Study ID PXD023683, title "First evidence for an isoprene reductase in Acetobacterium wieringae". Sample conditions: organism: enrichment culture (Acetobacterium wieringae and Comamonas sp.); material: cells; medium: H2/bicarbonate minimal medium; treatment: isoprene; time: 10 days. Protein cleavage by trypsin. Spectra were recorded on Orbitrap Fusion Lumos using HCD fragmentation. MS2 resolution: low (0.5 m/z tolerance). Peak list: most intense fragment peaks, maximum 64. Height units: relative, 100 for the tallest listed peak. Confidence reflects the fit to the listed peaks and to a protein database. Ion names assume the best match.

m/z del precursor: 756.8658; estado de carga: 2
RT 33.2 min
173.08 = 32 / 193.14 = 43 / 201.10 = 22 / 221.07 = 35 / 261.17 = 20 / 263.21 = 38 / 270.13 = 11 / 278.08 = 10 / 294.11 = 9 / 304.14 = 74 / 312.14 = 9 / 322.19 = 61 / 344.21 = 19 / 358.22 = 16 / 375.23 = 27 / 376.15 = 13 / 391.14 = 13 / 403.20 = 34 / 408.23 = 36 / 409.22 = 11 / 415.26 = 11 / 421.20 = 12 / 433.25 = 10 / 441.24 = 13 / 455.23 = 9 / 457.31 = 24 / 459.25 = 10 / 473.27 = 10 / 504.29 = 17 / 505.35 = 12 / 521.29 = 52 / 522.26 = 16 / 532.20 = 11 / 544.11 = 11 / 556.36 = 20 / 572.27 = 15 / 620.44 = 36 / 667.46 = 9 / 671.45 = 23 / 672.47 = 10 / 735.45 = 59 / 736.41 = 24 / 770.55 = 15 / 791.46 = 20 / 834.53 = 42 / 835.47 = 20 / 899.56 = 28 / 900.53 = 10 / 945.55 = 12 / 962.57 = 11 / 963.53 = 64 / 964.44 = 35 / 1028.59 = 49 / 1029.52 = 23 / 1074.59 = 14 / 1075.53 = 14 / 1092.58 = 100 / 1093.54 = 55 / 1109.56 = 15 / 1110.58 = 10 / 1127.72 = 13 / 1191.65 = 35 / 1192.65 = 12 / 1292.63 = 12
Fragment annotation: a_2 193.14, b_2 221.07, y_2 261.17, a_3 294.11, b_3-H2O 304.14, b_3 322.19, b_4-H2O 403.20, y_3 408.23, y_3 13C 409.22, b_4 421.20, y_4-NH3 504.29, y_4 521.29, b_5-H2O 532.20, y_5 620.44, y_6 735.45, y_6 13C 736.41, y_7 834.53, y_7 13C 835.47, y_8-H2O 945.55, y_8 963.53, y_8 13C 964.44, y_9-H2O 1074.59, y_9 1092.58, y_9 13C 1093.54, y_10 1191.65, y_10 13C 1192.65, y_11 1292.63
Call: GYTVEEVDVLM(+15.99)NK
Confidence: confident, 99%
Runners-up: none in contention
Modified residues: oxidation on M11 | Chemical formula: C65H105N15O24S | Share of listed intensity explained: 60% | Cleavages seen: 10 of 12 | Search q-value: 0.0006